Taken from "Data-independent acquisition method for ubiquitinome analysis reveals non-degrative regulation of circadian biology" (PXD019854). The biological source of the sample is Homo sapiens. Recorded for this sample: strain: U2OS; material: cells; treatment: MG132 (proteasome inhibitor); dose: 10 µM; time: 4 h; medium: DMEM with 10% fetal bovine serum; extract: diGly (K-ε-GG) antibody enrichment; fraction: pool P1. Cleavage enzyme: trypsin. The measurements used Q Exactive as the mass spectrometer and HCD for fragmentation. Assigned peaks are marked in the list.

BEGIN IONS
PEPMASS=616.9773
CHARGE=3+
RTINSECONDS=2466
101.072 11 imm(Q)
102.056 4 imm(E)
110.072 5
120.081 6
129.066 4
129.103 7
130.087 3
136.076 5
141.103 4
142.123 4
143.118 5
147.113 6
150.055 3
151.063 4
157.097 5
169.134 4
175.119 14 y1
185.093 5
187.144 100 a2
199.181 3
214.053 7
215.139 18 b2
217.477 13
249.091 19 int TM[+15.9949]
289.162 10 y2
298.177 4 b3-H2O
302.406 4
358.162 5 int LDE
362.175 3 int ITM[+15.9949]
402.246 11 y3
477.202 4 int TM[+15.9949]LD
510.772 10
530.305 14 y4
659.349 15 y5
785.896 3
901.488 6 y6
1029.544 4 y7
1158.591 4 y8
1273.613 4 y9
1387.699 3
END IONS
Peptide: TITM[+15.9949]LDEQK[+114.0429]EQLNR
Reliability: 99%
Molecular formula: C75H129N23O29S; Calculated monoisotopic mass: 1847.9047 Da; Explained intensity: 69%; Bonds covered: 10 of 13; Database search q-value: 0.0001; Protein's organism: Homo sapiens